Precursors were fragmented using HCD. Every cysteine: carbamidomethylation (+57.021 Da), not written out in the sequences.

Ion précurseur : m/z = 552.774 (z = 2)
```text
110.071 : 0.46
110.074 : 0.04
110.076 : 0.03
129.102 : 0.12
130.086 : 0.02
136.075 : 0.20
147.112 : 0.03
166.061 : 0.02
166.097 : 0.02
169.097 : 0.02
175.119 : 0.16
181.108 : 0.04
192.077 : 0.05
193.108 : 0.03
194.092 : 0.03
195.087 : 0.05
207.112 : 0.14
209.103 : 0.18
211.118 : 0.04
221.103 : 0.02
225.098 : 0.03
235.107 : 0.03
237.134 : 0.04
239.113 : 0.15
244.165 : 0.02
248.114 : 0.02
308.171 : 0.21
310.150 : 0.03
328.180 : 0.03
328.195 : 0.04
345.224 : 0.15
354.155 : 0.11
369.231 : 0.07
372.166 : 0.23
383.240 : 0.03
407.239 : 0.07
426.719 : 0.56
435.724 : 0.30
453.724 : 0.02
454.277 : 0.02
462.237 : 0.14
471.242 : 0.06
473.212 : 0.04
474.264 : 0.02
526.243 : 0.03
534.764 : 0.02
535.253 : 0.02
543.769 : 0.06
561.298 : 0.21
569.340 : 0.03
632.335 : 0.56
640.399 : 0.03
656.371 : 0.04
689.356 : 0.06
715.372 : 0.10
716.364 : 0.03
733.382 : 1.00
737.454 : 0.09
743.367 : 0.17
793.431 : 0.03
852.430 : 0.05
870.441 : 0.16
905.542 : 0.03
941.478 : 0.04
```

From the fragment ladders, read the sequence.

The precursor at m/z 552.774, charge 2+, has a neutral mass of 1103.533 Da.

With water plus a proton (19.018) as the starting point, the y ladder from the C-terminus reads:
y1 175.119: +156.101 = R
y3 345.224: +170.105 = possibly A + V, or G + L/I
y4 474.264: +129.040 = E
y5 561.298: +87.034 = S
y6 632.335: +71.037 = A
y7 733.382: +101.047 = T
y8 870.441: +137.059 = H
y9 941.478: +71.037 = A
What is left from the last y ion to MH+: 163.06 = Y

Reading from the N-terminal end, the b series starts at a proton (1.007):
b2 235.107: +234.100 = possibly A + Y, or F + S, or H + P
b3 372.166: +137.059 = H
b4 473.212: +101.046 = T

Result: YAHTASE<gap 170.105>R, incomplete where a mass is shown.

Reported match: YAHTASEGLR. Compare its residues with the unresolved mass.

GL weighs 170.106, for the gap of 170.105.
Its calculated mass is 1103.536 Da, and the precursor gives 1103.533.

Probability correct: 99%
Peak assignments:
| m/z | ion |
|---|---|
| 110.07 | H immonium |
| 136.08 | Y immonium |
| 175.12 | y1 |
| 181.11 | int(AH-CO) |
| 207.11 | a2 |
| 209.10 | int(AH) |
| 211.12 | int(HT-CO) |
| 221.10 | int(HT-H2O) |
| 235.11 | b2 |
| 239.11 | int(HT) |
| 310.15 | int(AHT) |
| 328.20 | y3-NH3 |
| 345.22 | y3 |
| 354.16 | b3-H2O |
| 372.17 | b3 |
| 426.72 | y8-H2O^2 |
| 435.72 | y8^2 |
| 462.24 | y9-H2O^2 |
| 471.24 | y9^2 |
| 473.21 | b4 |
| 474.26 | y4 |
| 526.24 | b5-H2O |
| 543.77 | p-H2O^2 |
| 561.30 | y5 |
| 632.34 | y6 |
| 715.37 | y7-H2O |
| 733.38 | y7 |
| 852.43 | y8-H2O |
| 870.44 | y8 |
| 941.48 | y9 |